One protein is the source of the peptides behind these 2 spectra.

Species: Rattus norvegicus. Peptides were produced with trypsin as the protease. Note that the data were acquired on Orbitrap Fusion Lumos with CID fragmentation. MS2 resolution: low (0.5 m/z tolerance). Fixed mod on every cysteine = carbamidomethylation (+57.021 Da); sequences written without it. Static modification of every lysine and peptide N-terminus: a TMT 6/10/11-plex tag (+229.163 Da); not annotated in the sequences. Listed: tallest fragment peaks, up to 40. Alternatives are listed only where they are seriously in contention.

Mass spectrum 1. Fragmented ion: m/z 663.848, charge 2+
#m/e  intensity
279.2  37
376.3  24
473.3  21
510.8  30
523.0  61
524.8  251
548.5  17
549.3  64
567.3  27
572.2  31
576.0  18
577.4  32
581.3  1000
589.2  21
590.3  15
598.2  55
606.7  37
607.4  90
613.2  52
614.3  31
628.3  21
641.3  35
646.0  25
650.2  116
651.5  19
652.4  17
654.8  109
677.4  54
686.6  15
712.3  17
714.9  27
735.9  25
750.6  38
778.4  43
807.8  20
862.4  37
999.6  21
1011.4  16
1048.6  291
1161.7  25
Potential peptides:
* VGYTPDWIF (99%)
Peak labels: 279.2 = y(2); 549.3 = b(3); 650.2 = b(4); 654.8 = precursor-H2O++; 677.4 = y(5); 778.4 = y(6); 862.4 = b(6); 1048.6 = b(7); 1161.7 = b(8)

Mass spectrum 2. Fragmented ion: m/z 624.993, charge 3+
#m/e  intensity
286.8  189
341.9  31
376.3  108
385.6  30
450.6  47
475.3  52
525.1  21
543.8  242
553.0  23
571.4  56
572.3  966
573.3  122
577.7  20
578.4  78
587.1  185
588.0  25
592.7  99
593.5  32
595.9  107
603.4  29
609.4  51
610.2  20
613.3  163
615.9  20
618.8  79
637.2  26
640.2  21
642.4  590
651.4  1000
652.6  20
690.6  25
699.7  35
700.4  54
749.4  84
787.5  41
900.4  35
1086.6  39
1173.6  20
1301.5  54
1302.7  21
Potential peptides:
* HWSMEGESQPVK (99%)
Peak labels: 286.8 = y(3)++; 376.3 = y(1); 475.3 = y(2); 543.8 = b(7)++; 572.3 = y(3); 573.3 = y(3) isotope; 578.4 = b(8)-H2O++; 587.1 = b(8)++; 640.2 = b(3); 642.4 = b(9)-H2O++; 651.4 = b(9)++; 699.7 = b(10)++; 700.4 = y(4); 749.4 = b(11)++; 787.5 = y(5); 900.4 = b(5); 1086.6 = b(7); 1173.6 = b(8); 1301.5 = b(9)

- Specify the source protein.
  Clathrin heavy chain 1 (Cltc, P11442).